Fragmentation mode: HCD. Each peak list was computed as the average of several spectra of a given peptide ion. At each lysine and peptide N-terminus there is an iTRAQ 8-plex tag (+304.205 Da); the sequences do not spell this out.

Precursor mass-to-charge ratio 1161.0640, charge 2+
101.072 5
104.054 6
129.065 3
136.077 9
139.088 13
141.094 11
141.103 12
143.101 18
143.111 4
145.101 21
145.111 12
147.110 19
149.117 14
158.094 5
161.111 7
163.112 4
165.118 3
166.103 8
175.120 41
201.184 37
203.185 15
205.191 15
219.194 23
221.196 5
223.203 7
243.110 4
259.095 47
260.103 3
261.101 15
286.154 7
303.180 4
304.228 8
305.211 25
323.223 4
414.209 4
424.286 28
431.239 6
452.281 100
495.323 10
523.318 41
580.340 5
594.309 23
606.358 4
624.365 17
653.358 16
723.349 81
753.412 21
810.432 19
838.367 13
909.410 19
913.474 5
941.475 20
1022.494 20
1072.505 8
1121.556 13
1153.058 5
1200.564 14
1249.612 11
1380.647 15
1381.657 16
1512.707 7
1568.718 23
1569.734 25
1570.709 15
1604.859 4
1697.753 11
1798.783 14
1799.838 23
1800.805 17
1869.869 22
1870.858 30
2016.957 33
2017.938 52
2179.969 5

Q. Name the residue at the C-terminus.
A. Arginine, R.

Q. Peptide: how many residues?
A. Number of residues: 17.

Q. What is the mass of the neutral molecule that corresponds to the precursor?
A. Neutral mass = 2 × (m/z − 1.00728) = 2320.113 Da.

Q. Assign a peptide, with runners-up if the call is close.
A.
1) FATEGMMQVLADEYQQR (near certain, 99%)

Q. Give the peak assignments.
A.
m/z 101.072: Q immonium
m/z 104.054: M immonium
m/z 136.077: Y immonium
m/z 158.094: y1-17
m/z 175.120: y1
m/z 260.103: MQ internal
m/z 286.154: y2-17
m/z 303.180: y2
m/z 305.211: intact tag
m/z 414.209: y3-17
m/z 424.286: a1
m/z 431.239: y3
m/z 452.281: b1
m/z 495.323: a2
m/z 523.318: b2
m/z 594.309: y4
m/z 606.358: b3-18
m/z 624.365: b3
m/z 723.349: y5
m/z 753.412: b4
m/z 810.432: b5
m/z 838.367: y6
m/z 909.410: y7
m/z 913.474: a6
m/z 941.475: b6
m/z 1022.494: y8
m/z 1072.505: b7
m/z 1121.556: y9
m/z 1200.564: b8
m/z 1249.612: y10
m/z 1380.647: y11
m/z 1381.657: y11 iso1
m/z 1568.718: y13
m/z 1569.734: y13 iso1
m/z 1697.753: y14
m/z 1798.783: y15
m/z 1869.869: y16
m/z 1870.858: y16 iso1

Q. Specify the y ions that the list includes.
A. y1, y2, y3, y4, y5, y6, y7, y8, y9, y10, y11, y13, y14, y15 and y16.

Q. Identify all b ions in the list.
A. b1, b2, b3, b4, b5, b6, b7 and b8.

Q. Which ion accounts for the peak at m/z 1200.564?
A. Ion: b8. m/z: 1200.564. Corresponds to the first 8 residues (FATEGMMQ), charge 1+.

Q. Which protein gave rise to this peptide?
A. Uncharacterized oxidoreductase YciK (yciK, P31808), residues 170 to 186.